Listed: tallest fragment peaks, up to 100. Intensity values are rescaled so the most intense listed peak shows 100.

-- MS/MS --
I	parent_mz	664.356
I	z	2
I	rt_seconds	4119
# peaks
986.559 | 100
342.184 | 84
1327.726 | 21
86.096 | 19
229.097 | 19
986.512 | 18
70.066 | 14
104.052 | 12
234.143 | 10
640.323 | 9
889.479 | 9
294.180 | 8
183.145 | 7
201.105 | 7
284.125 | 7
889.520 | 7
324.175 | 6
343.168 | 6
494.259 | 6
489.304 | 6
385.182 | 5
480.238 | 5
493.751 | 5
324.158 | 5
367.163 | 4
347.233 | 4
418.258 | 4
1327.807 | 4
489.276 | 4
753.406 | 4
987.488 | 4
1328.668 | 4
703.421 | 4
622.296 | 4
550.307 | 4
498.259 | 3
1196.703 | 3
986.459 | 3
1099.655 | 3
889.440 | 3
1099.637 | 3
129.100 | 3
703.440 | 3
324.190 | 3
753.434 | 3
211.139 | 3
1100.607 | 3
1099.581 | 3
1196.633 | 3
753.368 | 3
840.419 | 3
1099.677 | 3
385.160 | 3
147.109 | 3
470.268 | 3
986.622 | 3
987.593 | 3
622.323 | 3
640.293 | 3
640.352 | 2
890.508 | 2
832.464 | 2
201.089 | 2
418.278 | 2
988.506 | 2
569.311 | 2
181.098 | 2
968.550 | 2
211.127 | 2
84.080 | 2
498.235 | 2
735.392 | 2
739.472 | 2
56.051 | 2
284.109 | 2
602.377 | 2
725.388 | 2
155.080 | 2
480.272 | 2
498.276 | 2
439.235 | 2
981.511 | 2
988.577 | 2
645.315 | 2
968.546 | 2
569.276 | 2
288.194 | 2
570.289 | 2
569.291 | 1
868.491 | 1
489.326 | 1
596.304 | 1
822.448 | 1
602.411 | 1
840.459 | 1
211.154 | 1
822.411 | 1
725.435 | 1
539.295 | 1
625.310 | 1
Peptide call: MPLPGETIAALSK
ID confidence: confident, 99%
Competing matches: -
Mods: none
Molecular formula: C59H102N14O18S
Theoretical neutral mass: 1326.7217 Da
Explained intensity: 65%
Bonds covered: 12 of 12
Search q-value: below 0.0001
Source protein: Ribokinase (rbsK, A5VL18)
Position in protein: 22-34
Taxon: Limosilactobacillus reuteri
Stretches of unproven order: none
Ion assignments:
70.066	immonium P
84.080	immonium K-NH3
86.096	immonium L/I
104.052	immonium M
129.100	y1-H2O
147.109	y1
155.080	internal-PG
183.145	internal-PL-CO
201.105	a2
211.139	internal-PL
229.097	b2
234.143	y2
284.125	internal-PGE
324.175	b3-H2O
342.184	b3
347.233	y3
418.258	y4
439.235	b4
489.304	y5
494.259	internal-PLPGE
498.259	internal-PGETI
550.307	y11^2
569.291	internal-PGETIA
602.377	y6
625.310	b6
703.440	y7
832.464	y8
889.479	y9
968.546	y10-H2O
981.511	b10
986.559	y10
1099.637	y11
1196.703	y12
1327.726	p

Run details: Conditions of this sample: organism: Lactobacillus reuteri; strain: ATCC 23272; material: cell pellet; time: 60 h growth; medium: MRS broth, anaerobic. Protease for the digest: trypsin. Mass spectrometer used: TripleTOF 5600.